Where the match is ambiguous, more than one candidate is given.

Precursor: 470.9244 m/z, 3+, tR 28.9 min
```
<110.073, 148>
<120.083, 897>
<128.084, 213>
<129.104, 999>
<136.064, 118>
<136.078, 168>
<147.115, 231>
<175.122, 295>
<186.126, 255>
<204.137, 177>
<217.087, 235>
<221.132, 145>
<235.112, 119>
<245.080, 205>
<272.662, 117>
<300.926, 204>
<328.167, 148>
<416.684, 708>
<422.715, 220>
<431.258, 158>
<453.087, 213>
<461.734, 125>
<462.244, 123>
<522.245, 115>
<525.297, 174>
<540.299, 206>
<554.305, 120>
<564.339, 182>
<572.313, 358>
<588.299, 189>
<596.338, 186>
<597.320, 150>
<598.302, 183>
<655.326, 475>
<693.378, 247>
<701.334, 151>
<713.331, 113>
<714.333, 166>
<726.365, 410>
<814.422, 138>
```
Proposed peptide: AGKDTVLAN[+0.9840]EHVR - 0.90
Calculated mass: 1409.7263 Da; Precursor error: +17.8 ppm; Explained intensity: 31%; Backbone bonds with an ion: 5 of 12; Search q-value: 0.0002; Source protein: Peptide ABC transporter substrate-binding protein (oppA, A0A1D2KMJ9); Position in protein: 307-319; Taxon: Brochothrix thermosphacta; Observed mass: 1409.751 Da; Residues the ladder does not order: A1-V6, E10-V12
Fragment matches: 110.073: imm. H, 120.083: b3-18(2+), 175.122: y1, 328.167: y5(2+), 540.299: y4, 554.305: b6-18, 572.313: b6, 655.326: y5, 726.365: y6

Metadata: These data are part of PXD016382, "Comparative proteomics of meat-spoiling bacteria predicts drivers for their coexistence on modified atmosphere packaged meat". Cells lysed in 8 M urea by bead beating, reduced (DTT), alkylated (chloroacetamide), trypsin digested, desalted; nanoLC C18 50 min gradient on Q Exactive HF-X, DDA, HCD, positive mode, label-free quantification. Sample conditions: material: bacterial cells; medium: meat simulation medium; time: exponential growth phase. The peptides result from digestion with trypsin. Acquisition: HCD on Q Exactive HF-X.